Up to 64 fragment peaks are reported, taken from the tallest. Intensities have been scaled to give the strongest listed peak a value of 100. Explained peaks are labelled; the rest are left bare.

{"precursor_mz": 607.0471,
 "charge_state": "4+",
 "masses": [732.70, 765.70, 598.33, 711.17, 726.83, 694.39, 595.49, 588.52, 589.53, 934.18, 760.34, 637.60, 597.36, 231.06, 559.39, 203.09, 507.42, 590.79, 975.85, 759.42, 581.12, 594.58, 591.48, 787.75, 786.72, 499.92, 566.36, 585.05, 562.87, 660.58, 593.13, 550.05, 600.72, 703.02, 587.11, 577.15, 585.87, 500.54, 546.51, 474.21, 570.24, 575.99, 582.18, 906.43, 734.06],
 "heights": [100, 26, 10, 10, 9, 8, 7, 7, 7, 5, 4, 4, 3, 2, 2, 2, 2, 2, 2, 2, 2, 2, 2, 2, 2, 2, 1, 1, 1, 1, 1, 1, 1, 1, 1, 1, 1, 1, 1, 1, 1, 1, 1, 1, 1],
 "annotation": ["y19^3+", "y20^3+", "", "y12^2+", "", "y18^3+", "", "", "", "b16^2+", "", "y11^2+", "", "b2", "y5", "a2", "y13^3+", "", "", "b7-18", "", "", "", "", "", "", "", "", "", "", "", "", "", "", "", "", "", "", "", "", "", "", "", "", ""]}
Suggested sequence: MVDTKDSEVM[+15.9949]LSTHYLPSEVK
ID confidence: 95%
Lower-ranked matches: none found
Elemental formula: C104H169N25O37S2
Theoretical neutral mass: 2424.1553 Da
Precursor mass error: +1.7 ppm
Share of listed intensity explained: 66%
Bond coverage: 7 of 20
Order taken from the database: T4-E8, L11-L16, P17-K21

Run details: Species in the dataset: Bathymodiolus thermophilus and Bathymodiolus azoricus. Proteolytic enzyme: trypsin. The fragment scans are low resolution (about ±0.5 m/z).